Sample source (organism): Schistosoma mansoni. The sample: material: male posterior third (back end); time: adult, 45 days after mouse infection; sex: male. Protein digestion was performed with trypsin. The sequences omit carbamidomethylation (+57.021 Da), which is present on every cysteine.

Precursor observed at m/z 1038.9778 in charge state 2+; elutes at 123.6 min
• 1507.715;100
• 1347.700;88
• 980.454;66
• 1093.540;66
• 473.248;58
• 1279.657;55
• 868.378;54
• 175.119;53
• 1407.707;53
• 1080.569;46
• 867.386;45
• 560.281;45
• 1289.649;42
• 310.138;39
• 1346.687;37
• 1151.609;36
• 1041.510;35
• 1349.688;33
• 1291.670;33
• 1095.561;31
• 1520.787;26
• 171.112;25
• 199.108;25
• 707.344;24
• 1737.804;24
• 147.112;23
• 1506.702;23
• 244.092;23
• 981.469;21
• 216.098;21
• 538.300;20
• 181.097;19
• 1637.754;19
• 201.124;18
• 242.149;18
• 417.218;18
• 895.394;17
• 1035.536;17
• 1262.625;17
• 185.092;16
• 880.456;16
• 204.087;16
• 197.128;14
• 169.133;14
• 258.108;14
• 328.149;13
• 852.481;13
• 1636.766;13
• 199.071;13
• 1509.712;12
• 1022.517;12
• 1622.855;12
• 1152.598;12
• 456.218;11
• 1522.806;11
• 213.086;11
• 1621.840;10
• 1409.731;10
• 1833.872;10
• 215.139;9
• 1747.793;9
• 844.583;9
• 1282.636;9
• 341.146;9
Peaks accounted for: [(980.454, "y8"), (1093.540, "y9"), (473.248, "y4"), (175.119, "y1"), (867.386, "y7"), (560.281, "y5"), (1289.649, "y11"), (310.138, "EPT-H2O internal"), (1346.687, "y12"), (707.344, "y6"), (1506.702, "y13"), (244.092, "b2"), (216.098, "a2"), (328.149, "EPT internal"), (456.218, "y4-NH3"), (1833.872, "y16"), (341.146, "b3")]
Possible sequences:
1. NEPTECGPVLLCFSPSNR (99%)
Mods: only the fixed ones; Calculated mass: 2075.9405 Da; Mass error: +0.3 ppm; Intensity explained: 34%; Backbone bonds with an ion: 12 of 17; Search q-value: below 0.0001; Source protein: TIR domain-containing protein (A0A5K4F3K7); Residues: 45-62; Neutral mass: 2075.941 Da